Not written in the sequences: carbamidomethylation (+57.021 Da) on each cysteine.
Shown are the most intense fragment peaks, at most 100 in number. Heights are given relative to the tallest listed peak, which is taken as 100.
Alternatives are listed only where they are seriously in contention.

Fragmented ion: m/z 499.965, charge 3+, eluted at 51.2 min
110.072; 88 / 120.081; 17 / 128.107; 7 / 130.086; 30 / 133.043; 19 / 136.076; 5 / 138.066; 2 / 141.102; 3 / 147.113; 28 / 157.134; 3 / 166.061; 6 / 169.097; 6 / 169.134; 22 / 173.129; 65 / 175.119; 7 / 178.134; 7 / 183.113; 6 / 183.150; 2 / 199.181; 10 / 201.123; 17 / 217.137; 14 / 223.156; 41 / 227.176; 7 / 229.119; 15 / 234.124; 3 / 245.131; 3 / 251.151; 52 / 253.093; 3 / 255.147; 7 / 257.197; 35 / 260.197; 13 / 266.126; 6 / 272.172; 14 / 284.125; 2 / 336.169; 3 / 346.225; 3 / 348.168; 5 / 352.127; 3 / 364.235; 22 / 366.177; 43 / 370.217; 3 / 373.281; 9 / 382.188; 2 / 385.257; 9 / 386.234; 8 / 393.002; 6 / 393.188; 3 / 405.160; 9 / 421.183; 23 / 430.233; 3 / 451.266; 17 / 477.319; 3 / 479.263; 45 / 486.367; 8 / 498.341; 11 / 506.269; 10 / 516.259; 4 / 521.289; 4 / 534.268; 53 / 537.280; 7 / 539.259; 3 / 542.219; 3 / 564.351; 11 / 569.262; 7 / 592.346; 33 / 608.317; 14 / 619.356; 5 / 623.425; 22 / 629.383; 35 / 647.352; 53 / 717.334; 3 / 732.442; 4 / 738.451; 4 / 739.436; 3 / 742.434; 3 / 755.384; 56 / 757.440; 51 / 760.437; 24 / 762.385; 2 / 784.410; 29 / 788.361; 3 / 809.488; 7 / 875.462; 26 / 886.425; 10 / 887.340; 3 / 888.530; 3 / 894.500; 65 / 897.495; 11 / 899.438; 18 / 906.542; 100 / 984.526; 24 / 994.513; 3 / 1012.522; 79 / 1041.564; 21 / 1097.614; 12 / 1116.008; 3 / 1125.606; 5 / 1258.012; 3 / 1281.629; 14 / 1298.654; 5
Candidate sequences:
1. LDLHIPADHIIIK - 0.85
2. LDHLIPADHIIIK - 0.15
These differ by one swap of neighbours.
Modifications: none
Elemental formula: C70H116N18O18
Monoisotopic mass: 1496.8715 Da
Intensity explained: 50%
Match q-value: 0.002
Observed mass: 1496.873 Da
Order not shown by the fragments: L1-D2
Fragment assignments under the best match:
110.072 imm. H
130.086 y1-NH3
147.113 y1
201.123 a2
229.119 b2
260.197 y2
284.125 int. PAD
364.235 int. LHI
366.177 int. DLH
373.281 y3
386.234 y10³⁺
421.183 int. PADH
451.266 a4
477.319 int. HIII
479.263 b4
486.367 y4
534.268 int. PADHI
564.351 a5
592.346 b5
623.425 y5
647.352 int. PADHII
732.442 a7
738.451 y6
760.437 b7
809.488 y7
875.462 b8
888.530 y8-H2O
906.542 y8
984.526 a9
994.513 b9-H2O
1012.522 b9
1097.614 a10
1125.606 b10

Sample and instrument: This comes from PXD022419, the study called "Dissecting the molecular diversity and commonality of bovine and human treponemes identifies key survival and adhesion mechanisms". Recorded for this sample: organism: Treponema phagedenis; material: cell pellet. Enzymatic digestion was performed using trypsin. These spectra were measured on Q Exactive.